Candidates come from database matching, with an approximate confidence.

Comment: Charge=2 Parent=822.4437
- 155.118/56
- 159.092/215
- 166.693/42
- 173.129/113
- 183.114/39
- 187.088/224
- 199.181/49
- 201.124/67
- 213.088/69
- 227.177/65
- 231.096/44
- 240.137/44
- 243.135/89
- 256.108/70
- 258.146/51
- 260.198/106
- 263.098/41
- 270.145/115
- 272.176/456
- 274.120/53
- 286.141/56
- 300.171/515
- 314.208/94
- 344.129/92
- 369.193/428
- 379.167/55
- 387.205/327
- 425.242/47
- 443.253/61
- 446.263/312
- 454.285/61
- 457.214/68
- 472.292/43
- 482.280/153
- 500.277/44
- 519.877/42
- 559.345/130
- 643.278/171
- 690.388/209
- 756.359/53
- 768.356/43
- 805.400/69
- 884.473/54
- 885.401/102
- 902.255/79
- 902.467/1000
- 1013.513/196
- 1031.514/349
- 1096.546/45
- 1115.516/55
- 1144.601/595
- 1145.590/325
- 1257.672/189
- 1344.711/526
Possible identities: {"LWSIIEPDMIGEIK": "confident, 99%"}
PTMs: none | Explained intensity: 80%
Peak annotations: 159.09 -> Imm-W; 173.13 -> internal SI-CO; 183.11 -> internal SI-H2O; 199.18 -> internal II-CO; 201.12 -> internal SI; 213.09 -> internal PD; 227.18 -> internal II; 243.14 -> internal IE; 256.11 -> internal WS-H2O; 260.20 -> y(2); 272.18 -> a(2); 274.12 -> internal WS; 300.17 -> b(2); 314.21 -> internal SII; 344.13 -> internal PDM; 369.19 -> b(3)-H2O; 387.21 -> b(3); 443.25 -> internal SIIE; 446.26 -> y(4); 457.21 -> internal PDMI; 482.28 -> b(4)-H2O; 559.35 -> y(5); 643.28 -> internal PDMIGE; 690.39 -> y(6); 805.40 -> y(7); 902.47 -> y(8); 1013.51 -> y(9)-H2O; 1031.51 -> y(9); 1144.60 -> y(10); 1257.67 -> y(11); 1344.71 -> y(12)

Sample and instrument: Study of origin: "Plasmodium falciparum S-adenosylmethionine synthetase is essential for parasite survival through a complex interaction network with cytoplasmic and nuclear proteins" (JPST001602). The proteins underwent trypsin digestion. The spectra were recorded with HCD fragmentation.